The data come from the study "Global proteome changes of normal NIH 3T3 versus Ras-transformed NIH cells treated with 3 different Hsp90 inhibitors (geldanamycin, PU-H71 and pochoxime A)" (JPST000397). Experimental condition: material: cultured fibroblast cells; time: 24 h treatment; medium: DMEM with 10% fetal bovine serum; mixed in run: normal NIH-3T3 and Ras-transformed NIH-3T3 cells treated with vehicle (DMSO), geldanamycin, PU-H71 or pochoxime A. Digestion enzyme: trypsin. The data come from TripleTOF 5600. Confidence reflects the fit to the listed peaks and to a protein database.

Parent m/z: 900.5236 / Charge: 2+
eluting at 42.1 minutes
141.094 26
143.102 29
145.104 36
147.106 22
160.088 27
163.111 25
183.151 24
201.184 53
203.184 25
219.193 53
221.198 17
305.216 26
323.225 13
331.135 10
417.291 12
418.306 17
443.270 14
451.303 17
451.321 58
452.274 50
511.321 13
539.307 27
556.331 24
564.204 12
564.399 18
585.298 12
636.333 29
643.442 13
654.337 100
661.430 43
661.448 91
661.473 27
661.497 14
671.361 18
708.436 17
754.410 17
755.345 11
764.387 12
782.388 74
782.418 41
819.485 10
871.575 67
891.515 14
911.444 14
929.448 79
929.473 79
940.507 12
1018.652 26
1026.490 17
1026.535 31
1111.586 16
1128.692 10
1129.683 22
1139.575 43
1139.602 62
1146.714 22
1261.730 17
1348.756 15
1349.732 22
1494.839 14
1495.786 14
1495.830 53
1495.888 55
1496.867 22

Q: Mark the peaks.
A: 451.321 -> y1, 564.399 -> y2, 661.448 -> y3, 871.575 -> y5, 1018.652 -> y6, 1146.714 -> y7, 1261.730 -> y8, 1348.756 -> y9, 452.274 -> b1, 539.307 -> b2, 654.337 -> b3, 782.388 -> b4, 929.473 -> b5, 1026.535 -> b6, 1139.602 -> b7, 1349.732 -> b9, 643.442 -> y3-H2O, 1129.683 -> y7-NH3, 636.333 -> b3-H2O, 764.387 -> b4-H2O, 911.444 -> b5-H2O, 511.321 -> a2, 891.515 -> p-H2O²⁺

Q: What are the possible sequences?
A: {"[+304.2054]-FSDQFPLPLK[+304.2054]": 0.99}

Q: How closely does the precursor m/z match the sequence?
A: Using the theoretical m/z of 900.5294, one obtains an error of -6.5 ppm.

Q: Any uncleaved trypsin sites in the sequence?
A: No missed sites.